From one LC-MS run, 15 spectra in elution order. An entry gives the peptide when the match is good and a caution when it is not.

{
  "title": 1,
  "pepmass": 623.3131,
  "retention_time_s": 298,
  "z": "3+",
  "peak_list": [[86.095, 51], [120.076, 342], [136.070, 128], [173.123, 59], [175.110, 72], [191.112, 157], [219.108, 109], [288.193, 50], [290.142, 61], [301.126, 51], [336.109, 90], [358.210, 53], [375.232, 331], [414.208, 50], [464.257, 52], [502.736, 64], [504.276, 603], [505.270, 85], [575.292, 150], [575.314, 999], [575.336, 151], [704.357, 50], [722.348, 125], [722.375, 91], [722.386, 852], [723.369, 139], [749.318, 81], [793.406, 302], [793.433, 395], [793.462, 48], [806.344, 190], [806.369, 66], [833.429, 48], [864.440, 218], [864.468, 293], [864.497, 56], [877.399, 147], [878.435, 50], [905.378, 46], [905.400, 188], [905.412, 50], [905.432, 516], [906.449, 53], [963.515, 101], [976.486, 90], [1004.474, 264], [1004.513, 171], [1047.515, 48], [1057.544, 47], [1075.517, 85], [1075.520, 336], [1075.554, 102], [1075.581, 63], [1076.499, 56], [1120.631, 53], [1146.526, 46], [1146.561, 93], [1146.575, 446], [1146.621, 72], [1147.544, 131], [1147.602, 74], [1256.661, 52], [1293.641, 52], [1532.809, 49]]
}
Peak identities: y(5) 575.31; y(6) 722.39; y(4) 504.28; y(7) 793.43; b(10) 1075.52; y(3) 375.23; y(8) 864.47; b(9) 1004.47; b(7) 806.34; y(9) 963.52; b(11) 1146.56; a(9) 976.49; b(6) 749.32; b(9) 2+ 502.74; y(3)-NH3 358.21; y(12) 1256.66; b(12) 1293.64; internal YH 301.13; immonium L/I 86.10; b(8) 905.41; y(14) 1532.81
Proposed peptide: N[+0.9840]GYLYHGVVAAFAESLR (very strong)
Molecular formula: C86H126N22O25; Theoretical neutral mass: 1866.9264 Da; Order not fixed by the main ion series: N1-Y3, L4-Y5, S15-R17

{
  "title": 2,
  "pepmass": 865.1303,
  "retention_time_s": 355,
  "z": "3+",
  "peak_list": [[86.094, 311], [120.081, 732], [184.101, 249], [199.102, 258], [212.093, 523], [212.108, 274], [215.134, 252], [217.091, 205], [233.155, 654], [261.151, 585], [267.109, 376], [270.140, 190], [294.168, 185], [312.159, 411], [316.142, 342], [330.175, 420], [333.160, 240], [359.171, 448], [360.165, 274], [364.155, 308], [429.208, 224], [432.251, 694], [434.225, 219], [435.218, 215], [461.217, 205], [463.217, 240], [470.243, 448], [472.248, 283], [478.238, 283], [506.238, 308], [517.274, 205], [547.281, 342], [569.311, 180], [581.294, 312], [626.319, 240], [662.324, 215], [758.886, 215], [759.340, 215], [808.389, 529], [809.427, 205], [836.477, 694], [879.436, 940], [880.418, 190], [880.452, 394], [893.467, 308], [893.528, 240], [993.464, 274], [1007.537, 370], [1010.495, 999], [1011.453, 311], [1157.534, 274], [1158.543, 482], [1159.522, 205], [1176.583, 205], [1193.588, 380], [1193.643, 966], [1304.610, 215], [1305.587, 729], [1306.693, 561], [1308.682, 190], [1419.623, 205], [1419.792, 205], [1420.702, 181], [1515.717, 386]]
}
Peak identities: immonium F 120.08; y(7) 836.48; y(11) 1306.69; y(3) 470.24; b(3)-H2O 330.18; y(10) 1193.59; y(9) 1007.54; immonium L/I 86.09; internal FSE 364.16; y(8) 893.47; y(5) 626.32; y(14) 2+ 809.43; y(10)-NH3 1176.58; y(12) 1419.79; y(4) 569.31
Proposed peptide: LFSEVIESAPTILWNGPLGVH[+57.0215]EK (very weak); else LFSEVIESAPTILWNGPLGVHE[+57.0215]K (very weak); else LFSEVIESAPTIIWNGPLGVHE[+57.0215]K (very weak)

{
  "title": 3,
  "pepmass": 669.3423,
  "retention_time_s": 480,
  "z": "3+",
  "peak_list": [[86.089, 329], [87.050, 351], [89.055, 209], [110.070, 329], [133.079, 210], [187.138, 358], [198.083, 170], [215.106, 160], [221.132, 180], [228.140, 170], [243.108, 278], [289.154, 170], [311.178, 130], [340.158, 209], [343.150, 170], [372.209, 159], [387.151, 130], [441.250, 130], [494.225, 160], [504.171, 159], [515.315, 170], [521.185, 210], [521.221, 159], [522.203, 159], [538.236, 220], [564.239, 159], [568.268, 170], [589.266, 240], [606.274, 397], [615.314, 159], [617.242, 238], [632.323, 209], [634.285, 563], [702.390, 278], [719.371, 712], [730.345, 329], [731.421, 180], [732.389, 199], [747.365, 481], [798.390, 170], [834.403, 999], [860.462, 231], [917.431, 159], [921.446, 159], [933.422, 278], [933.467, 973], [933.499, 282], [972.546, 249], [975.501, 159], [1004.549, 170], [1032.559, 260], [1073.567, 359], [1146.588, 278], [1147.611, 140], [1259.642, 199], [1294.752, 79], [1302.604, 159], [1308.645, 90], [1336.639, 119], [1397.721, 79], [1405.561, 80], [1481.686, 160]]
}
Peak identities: y(7) 834.40; y(8) 933.47; y(6) 719.37; b(5) 634.29; b(6) 747.37; b(9) 1073.57; b(6)-NH3 730.35; b(2) 243.11; y(10) 1146.59; b(7) 860.46; y(11) 1259.64; b(4)-NH3 504.17; y(5)-NH3 615.31
Proposed peptide: [+57.0215]-GQYDLILNVVDSTNLER (very weak)

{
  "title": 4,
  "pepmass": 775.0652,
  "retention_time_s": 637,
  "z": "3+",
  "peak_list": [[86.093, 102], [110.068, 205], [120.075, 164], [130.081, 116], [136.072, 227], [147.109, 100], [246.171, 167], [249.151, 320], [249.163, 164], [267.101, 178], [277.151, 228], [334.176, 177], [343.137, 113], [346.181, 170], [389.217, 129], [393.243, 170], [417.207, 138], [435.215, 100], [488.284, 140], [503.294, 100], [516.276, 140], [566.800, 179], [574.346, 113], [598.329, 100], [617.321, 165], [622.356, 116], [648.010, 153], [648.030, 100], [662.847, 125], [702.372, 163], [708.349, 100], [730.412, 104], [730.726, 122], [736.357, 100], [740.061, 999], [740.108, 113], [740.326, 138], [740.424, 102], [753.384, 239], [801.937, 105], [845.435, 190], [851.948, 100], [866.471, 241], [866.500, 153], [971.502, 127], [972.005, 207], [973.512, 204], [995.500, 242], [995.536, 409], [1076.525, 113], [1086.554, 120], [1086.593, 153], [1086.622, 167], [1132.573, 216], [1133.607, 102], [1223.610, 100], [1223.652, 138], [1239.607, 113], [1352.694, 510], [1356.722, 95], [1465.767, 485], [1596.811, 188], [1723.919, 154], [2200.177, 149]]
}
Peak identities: y(8) 995.54; y(16) 2+ 995.50; y(7) 866.47; y(6) 753.38; b(2) 277.15; immonium Y 136.07; y(9) 1132.57; immonium H 110.07; y(9) 2+ 566.80; b(3) 334.18; y(3) 393.24; a(2) 249.16; y(5) 622.36; y(1) 147.11; y(6)-NH3 736.36; y(14) 2+ 851.95; y(11)-NH3 1356.72
Proposed peptide: LYGM[+57.0215]VTLDQIHEIMQTFVK (very weak); else [+57.0215]-LYGMVTLDQIHEIMQTFVK (very weak); else LYGMVTLD[+57.0215]QIHEIMQTFVK (very weak)
These differ only in where the modification sits.

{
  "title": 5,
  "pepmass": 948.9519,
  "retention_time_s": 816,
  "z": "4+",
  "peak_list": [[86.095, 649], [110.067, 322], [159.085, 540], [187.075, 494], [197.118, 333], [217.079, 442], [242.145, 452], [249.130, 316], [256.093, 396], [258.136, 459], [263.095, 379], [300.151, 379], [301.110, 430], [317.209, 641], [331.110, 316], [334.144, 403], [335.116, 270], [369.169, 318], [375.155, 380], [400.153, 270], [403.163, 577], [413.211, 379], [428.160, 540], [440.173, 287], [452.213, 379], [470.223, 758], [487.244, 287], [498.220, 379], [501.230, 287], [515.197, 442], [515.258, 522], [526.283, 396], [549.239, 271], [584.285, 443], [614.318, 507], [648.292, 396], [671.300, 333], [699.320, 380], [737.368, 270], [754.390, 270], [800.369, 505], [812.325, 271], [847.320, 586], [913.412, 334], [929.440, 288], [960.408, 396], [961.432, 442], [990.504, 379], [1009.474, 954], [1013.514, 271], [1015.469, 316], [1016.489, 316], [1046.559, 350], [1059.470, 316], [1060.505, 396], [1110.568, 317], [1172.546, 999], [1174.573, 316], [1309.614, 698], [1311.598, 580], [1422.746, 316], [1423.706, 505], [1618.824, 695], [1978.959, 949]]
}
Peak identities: y(10) 1172.55; y(9) 1009.47; y(18) 1978.96; y(11) 1309.61; y(14) 1618.82; immonium L/I 86.10; b(8) 847.32; b(4)-H2O 428.16; b(5)-H2O 515.20; internal FEG 334.14; b(9) 960.41; b(10) 1059.47
Proposed peptide: N[+0.9840]GSWSQGELVSENALQLSEGSPVLHYGQAC[+57.0215]FEGLK (very weak); else N[+0.9840]GSWSQGELVSENALQISEGSPVLHYGQAC[+57.0215]FEGLK (very weak)
Leucine and isoleucine cannot be told apart here.

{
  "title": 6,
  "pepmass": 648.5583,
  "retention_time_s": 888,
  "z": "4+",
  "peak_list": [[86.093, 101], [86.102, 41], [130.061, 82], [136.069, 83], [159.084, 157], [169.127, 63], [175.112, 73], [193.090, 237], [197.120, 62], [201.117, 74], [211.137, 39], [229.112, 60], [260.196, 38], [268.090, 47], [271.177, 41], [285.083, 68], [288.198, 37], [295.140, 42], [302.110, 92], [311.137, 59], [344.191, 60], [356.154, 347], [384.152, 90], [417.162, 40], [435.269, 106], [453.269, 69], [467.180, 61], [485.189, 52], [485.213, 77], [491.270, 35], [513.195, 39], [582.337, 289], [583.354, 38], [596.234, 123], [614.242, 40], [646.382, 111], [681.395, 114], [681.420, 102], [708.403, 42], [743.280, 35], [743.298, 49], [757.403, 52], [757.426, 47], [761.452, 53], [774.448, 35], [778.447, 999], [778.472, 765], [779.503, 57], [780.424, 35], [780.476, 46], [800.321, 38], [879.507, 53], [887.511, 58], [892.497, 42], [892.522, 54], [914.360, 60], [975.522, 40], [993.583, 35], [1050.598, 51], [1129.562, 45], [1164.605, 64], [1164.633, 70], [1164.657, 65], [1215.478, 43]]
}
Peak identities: y(6) 778.47; a(2) 356.15; y(4) 582.34; b(4)-H2O 596.23; y(3) 435.27; y(5) 681.42; b(2) 384.15; b(3) 485.21; y(10) 1164.61; b(7) 914.36; y(7) 879.51; b(9) 1215.48; y(2)-NH3 271.18; internal TEEG 417.16; b(4) 614.24; y(8)-H2O 975.52; b(6) 800.32; y(2) 288.20; b(5) 743.28
Proposed peptide: [+57.0215]-YYTEEGNWDLVGNNTPVFFIR (moderate)

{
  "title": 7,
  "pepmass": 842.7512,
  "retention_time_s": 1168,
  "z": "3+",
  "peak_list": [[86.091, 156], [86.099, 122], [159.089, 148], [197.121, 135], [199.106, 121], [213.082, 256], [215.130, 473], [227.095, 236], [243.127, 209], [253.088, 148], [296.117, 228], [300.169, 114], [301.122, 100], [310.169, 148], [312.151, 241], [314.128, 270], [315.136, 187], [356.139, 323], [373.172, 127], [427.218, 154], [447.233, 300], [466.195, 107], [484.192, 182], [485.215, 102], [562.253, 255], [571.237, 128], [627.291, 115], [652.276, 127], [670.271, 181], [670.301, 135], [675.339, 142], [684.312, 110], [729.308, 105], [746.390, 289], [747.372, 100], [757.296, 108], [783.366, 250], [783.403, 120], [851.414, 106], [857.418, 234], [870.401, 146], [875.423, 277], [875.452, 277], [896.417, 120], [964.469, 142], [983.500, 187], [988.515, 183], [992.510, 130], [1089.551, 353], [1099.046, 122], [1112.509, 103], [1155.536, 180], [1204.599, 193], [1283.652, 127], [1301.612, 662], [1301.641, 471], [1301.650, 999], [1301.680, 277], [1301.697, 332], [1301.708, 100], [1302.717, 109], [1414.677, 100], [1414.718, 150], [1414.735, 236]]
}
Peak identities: y(11) 1301.64; y(9) 1089.55; y(3) 447.23; y(6) 746.39; y(7) 875.42; y(4) 562.25; internal PEEQWL 783.37; b(3)-H2O 312.15; y(7)-H2O 857.42; y(10) 1204.60; y(8) 988.52; b(4) 427.22; y(12) 1414.72; immonium W 159.09; y(5) 675.34; y(11)-H2O 1283.65; y(18) 2+ 1099.05; immonium L/I 86.10; b(9) 1112.51
Proposed peptide: ELSPEEQWLLPDTIEAIN[+0.9840]HYK (very strong)
Molecular formula: C115H172N26O38; Theoretical neutral mass: 2525.2326 Da; Order not fixed by the main ion series: E1-S3, E5-L9, H19-K21

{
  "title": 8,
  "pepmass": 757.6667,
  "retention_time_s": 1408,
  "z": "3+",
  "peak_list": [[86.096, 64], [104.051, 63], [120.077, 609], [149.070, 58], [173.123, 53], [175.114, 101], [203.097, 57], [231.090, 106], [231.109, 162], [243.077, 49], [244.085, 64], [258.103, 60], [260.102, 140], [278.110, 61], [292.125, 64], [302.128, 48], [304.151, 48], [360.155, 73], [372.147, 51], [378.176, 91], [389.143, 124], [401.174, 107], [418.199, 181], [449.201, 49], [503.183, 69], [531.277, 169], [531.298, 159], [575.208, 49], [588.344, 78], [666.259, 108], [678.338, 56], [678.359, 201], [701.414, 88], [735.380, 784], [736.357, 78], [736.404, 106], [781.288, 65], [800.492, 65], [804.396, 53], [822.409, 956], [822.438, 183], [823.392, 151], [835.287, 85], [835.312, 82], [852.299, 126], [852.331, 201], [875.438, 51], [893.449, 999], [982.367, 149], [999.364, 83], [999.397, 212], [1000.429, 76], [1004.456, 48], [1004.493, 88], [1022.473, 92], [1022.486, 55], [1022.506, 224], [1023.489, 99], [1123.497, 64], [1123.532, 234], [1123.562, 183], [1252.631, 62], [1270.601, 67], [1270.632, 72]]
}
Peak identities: y(8) 893.45; y(7) 822.41; y(6) 735.38; y(5) 678.36; y(3) 418.20; y(4) 531.30; y(3)-NH3 401.17; y(9) isotope 1023.49; y(9)-H2O 1004.49; immonium L/I 86.10; immonium M 104.05; y(9) 1022.49; y(7)-H2O 804.40; y(8)-H2O 875.44
Proposed peptide: M[+15.9949]QESYDAFFIEASGFLNER picked at isotope +1 (weak); else M[+15.9949]Q[+0.9840]ESYDAFFIEASGFLNER (weak)
Either deamidation, or the instrument picked a heavier isotope.

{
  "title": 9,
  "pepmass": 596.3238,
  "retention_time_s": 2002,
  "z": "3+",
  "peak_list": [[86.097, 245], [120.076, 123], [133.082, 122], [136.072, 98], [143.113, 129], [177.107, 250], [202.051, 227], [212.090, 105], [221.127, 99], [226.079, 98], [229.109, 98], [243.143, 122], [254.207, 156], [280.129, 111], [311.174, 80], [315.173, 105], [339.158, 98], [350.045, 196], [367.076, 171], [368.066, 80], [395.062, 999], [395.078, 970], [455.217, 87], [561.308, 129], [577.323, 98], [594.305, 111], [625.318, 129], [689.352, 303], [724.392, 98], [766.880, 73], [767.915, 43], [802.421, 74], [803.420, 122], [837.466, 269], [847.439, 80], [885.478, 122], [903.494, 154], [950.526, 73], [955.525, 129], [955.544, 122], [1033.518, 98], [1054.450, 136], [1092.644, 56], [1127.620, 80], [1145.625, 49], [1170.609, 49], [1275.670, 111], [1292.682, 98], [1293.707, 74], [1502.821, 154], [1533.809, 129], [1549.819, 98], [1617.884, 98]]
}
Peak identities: y(5) 689.35; immonium L/I 86.10; y(7) 903.49; y(12) 1502.82; y(7)-H2O 885.48; y(10)-NH3 1275.67; y(2)-H2O 315.17; y(14) 3+ 577.32; y(10) 1292.68; y(9)-H2O 1127.62; y(6) 802.42; y(9) 1145.63
Proposed peptide: GINPLFLETLENLE[+57.0215]K (very weak); else GINPLFLETLENLEK[+57.0215] (very weak); else GINPLFLETLE[+57.0215]NLEK (very weak)
These differ only in where the modification sits.

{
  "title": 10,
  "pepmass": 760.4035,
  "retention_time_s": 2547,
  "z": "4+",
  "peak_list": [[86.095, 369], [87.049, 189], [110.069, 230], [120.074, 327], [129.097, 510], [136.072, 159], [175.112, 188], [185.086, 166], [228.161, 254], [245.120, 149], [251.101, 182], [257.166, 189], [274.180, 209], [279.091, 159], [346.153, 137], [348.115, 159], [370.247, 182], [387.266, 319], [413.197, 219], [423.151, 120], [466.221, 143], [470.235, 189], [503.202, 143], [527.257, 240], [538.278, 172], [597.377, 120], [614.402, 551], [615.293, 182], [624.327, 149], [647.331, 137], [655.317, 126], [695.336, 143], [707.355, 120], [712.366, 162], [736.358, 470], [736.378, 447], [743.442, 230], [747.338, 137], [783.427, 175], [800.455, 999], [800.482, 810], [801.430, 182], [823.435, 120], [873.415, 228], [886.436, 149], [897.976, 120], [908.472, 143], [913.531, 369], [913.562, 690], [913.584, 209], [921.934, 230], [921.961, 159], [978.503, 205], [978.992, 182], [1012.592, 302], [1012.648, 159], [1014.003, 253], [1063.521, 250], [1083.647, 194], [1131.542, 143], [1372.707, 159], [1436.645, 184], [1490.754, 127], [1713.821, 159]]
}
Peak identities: y(7) 800.46; y(5) 614.40; immonium L/I 86.10; y(8) 913.53; y(3) 387.27; b(17) 2+ 1014.00; b(18) 2+ 1063.52; immonium H 110.07; y(6) 743.44; b(15) 2+ 921.93; y(10) 1083.65; b(8)-NH3 2+ 470.24; y(3)-NH3 370.25; y(7)-NH3 783.43; b(6) 712.37; b(6)-NH3 695.34; y(5)-NH3 597.38
Proposed peptide: [+57.0215]-SPLDNKPFEEYLHSQIAVIGENILVR (very weak); else SPLDNK[+57.0215]PFEEYLHSQIAVIGENILVR (very weak)
These differ only in where the modification sits.

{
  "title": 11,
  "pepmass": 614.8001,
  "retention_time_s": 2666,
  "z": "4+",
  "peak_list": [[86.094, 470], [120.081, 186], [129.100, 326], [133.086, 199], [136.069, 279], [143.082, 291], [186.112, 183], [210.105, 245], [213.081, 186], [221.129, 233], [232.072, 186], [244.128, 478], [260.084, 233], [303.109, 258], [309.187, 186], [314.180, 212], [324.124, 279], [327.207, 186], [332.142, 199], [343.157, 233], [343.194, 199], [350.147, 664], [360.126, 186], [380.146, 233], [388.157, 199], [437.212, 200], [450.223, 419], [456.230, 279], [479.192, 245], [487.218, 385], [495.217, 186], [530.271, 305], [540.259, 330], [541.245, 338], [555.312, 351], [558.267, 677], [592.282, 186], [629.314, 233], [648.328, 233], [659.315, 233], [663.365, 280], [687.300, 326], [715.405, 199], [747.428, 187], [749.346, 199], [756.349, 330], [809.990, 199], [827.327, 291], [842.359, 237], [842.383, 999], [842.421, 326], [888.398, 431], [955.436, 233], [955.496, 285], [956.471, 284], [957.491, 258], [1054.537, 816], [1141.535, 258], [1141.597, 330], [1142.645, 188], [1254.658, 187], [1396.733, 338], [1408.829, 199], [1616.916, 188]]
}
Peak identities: y(6) 842.38; y(8) 1054.54; b(5) 558.27; immonium L/I 86.09; b(9) 888.40; b(5)-NH3 541.25; y(12) 1396.73; b(5)-H2O 540.26; y(3) 479.19; b(6) 629.31; y(10) 1254.66; b(3)-H2O 309.19; b(3) 327.21; y(4) 592.28
Proposed peptide: QVVC[+57.0215]AASDGATAALSVISYLEHH[+57.0215] (very weak); else QVVC[+57.0215]AASDGATAALSVISYLEH[+57.0215]H (very weak)
These differ only in where the modification sits.

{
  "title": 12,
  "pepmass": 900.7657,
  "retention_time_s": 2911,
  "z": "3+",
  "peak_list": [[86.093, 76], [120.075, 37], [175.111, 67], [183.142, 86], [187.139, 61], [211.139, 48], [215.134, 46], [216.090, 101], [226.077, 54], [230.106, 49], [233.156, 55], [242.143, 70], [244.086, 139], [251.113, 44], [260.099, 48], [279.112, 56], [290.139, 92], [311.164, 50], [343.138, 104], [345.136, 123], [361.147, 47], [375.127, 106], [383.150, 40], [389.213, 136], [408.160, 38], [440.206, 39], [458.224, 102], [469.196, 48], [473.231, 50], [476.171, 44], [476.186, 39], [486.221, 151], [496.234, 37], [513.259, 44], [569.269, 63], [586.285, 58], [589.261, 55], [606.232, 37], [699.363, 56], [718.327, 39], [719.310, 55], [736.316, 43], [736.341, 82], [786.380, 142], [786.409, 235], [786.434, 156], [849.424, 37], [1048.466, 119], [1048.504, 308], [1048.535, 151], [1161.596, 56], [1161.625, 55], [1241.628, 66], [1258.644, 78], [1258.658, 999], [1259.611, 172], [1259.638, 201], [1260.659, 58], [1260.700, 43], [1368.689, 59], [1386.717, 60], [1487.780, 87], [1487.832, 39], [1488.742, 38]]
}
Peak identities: y(4)-NH3 486.22; y(3) 389.21; b(4) 458.22; b(6) 736.34; b(5) 589.26; b(6)-NH3 719.31; b(4)-H2O 440.21; b(6)-H2O 718.33; b(7) 849.42
Proposed peptide: ITNEMFIQM[+57.0215]TQPIFDSLMNVDR (very weak); else ITNEMFIQMTQPIFDSLM[+57.0215]NVDR (very weak); else ITNEMFIQMTQPIFD[+57.0215]SLMNVDR (very weak)
These differ only in where the modification sits.

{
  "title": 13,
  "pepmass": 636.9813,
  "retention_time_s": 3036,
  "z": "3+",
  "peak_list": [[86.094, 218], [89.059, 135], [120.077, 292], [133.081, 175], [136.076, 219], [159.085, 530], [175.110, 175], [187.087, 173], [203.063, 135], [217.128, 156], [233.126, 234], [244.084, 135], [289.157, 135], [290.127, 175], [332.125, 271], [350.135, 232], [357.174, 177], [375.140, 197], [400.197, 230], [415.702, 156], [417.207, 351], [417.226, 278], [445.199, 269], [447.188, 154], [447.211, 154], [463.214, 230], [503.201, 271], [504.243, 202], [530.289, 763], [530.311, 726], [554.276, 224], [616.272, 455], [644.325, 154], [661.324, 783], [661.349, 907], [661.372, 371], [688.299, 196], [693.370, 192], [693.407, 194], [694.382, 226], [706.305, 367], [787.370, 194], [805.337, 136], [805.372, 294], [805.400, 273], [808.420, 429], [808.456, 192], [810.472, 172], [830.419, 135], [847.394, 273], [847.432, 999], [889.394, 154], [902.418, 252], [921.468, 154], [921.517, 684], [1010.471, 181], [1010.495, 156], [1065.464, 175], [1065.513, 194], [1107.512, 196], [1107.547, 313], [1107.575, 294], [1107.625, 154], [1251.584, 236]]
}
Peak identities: y(7) 921.52; b(5) 616.27; y(6) 808.42; b(4) 503.20; immonium Y 136.08; b(3) 375.14; y(5) 693.41; b(8) 889.39
Proposed peptide: [+57.0215]-MADQISDAVLDYIIER (very weak)

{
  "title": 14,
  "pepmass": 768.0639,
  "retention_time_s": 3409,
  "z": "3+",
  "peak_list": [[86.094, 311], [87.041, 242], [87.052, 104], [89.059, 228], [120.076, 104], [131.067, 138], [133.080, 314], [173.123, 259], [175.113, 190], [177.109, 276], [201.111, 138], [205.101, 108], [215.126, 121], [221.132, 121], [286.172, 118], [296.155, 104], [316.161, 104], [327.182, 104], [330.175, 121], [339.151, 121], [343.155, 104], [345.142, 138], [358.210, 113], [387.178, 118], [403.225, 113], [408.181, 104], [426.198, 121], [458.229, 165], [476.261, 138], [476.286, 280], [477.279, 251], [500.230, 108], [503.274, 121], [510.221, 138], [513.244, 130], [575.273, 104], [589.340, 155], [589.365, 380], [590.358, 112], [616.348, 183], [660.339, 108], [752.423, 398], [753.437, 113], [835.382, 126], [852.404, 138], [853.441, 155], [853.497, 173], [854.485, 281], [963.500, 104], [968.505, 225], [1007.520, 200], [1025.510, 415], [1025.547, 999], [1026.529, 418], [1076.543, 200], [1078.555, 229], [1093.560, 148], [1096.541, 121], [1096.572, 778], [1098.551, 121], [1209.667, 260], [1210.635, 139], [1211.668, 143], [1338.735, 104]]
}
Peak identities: y(10) 1096.57; y(9) 1025.51; y(6) 752.42; y(5) 589.37; immonium L/I 86.09; y(4) 476.29; y(11) 1209.67; y(10)-H2O 1078.56; y(8) 968.51; y(9)-H2O 1007.52; internal AGDT 345.14; b(9) 852.40; b(5)-H2O 426.20; y(12)-H2O 2+ 660.34
Proposed peptide: SLN[+0.9840]AGFFGGIQLAGDTYISTLR (moderate); else SLNAGFFGGIQLAGDTYISTLR picked at isotope +1 (very weak)
Either deamidation, or the instrument picked a heavier isotope.

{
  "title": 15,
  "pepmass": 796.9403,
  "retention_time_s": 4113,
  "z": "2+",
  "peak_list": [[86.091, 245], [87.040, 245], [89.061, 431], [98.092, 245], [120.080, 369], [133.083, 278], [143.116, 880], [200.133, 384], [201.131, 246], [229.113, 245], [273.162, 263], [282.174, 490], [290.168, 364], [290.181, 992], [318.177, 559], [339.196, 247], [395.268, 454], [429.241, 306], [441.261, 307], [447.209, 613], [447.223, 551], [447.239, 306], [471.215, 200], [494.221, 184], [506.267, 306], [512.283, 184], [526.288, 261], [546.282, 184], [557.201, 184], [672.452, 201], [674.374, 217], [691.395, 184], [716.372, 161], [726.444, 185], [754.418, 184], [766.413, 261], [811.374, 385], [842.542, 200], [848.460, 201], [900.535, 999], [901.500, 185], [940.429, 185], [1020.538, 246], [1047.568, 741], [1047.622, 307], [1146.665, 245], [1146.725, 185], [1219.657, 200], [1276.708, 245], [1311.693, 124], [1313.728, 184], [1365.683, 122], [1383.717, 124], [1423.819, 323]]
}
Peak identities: y(8) 900.54; a(2) 290.18; a(1) 143.12; b(2) 318.18; b(3) 447.22; internal PLAL 395.27; immonium F 120.08; y(4) 506.27; y(10) 1146.67; b(4) 546.28
Proposed peptide: [+57.0215]-LFEVFPLALMVEK (very weak)

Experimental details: Sample details: organism: Helicobacter pylori. Digestion enzyme: trypsin.